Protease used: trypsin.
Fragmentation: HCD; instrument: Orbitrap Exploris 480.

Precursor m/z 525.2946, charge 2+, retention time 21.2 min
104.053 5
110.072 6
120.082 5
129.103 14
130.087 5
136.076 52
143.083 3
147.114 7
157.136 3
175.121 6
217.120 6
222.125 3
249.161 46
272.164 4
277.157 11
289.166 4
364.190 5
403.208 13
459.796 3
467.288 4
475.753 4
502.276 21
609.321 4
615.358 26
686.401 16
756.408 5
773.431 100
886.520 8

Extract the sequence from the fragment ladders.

For the precursor at m/z 525.2946 in charge state 2+, the neutral mass is 1048.575 Da.

The y ladder begins at 19.018 (water plus a proton) and is read from the C-terminus:
y1 175.121: +156.103 = R
y(n) 289.166: +114.045 = a gap consistent with N, or G + G
y(n) 403.208: +114.042 = N
y(n) 502.276: +99.068 = V
y(n) 615.358: +113.082 = L/I
y(n) 686.401: +71.043 = A
y(n) 773.431: +87.030 = S
y(n) 886.520: +113.089 = L/I
Gap from the last y ion to MH+: 163.06 = Y

b ladder as read from the N-terminus, with a proton (1.007) as the base:
b2 277.157: +276.150 = a mass that would fit L/I + Y
b3 364.190: +87.033 = S

From these steps alone: YLSALVN(114.045 Da)R. Any L could be I.

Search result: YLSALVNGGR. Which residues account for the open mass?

114.045: GG, 114.043 by calculation
The peptide's calculated mass is 1048.567 Da.

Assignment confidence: 0.99
Peaks accounted for: 773.431 [y8+] | 136.076 [imm(Y)] | 249.161 [a2+] | 615.358 [y6+] | 502.276 [y5+] | 686.401 [y7+] | 403.208 [y4+] | 277.157 [b2+] | 886.520 [y9+] | 175.121 [y1+] | 364.190 [b3+] | 756.408 [y8-NH3+] | 289.166 [y3+] | 272.164 [internal LSA]